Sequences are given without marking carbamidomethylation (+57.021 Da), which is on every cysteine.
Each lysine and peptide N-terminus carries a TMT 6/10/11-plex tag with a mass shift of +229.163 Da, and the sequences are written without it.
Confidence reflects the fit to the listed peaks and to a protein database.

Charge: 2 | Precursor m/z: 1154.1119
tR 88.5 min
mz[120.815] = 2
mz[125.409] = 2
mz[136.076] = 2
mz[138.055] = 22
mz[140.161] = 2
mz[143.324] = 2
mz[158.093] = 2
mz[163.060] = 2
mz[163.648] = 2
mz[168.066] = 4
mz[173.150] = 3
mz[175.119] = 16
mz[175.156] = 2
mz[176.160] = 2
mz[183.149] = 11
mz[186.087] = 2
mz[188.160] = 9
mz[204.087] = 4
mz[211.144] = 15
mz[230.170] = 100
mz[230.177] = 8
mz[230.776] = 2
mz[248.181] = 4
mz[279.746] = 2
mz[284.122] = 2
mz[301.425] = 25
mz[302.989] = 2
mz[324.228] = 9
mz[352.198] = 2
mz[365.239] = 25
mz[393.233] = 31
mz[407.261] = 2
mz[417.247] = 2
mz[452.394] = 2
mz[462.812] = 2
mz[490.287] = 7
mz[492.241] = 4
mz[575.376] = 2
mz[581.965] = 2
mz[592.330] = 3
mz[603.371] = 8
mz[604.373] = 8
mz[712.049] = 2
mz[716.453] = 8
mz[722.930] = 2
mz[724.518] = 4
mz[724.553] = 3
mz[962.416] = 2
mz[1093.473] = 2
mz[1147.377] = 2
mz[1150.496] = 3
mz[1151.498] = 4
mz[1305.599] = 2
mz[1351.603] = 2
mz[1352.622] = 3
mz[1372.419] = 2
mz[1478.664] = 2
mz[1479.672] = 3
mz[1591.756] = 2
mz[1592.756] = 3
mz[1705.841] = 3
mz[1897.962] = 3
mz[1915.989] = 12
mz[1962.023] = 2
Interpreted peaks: 136.076 [immonium Y]; 158.093 [y(1)-NH3]; 175.119 [y(1)]; 230.170 [whole tag]; 324.228 [internal-PLL]; 365.239 [a(1)]; 393.233 [b(1)]; 490.287 [b(2)]; 492.241 [y(4)]; 575.376 [a(3)]; 603.371 [b(3)]; 716.453 [b(4)]; 1093.473 [y(9)]; 1150.496 [y(10)]; 1151.498 [y(10) iso1]; 1478.664 [y(13)]; 1479.672 [y(13) iso1]; 1591.756 [y(14)]; 1592.756 [y(14) iso1]; 1897.962 [y(17)-NH3]
Proposed sequence: YPLLLQSIGQNTEESTER
Match confidence: 0.99
Other contenders: n/a
Chemical formula: C97[13C]4H164N25[15N]O35; Monoisotopic mass: 2306.1957 Da; Intensity explained: 55%; Protein match: Rho guanine nucleotide exchange factor 1 (Arhgef1, Q61210); Residues: 567-584; Species: Mus musculus

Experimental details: organism=Mus musculus. Sample conditions: run type: fraction series; material: hippocampus; time: 12 months of age; extract: RIPA-insoluble fraction (8 M urea, 2% SDS); tmt mix: wild type and N40K transgenic; fraction: 25. The protease here was trypsin. MS/MS on Q Exactive HF, fragmentation by HCD.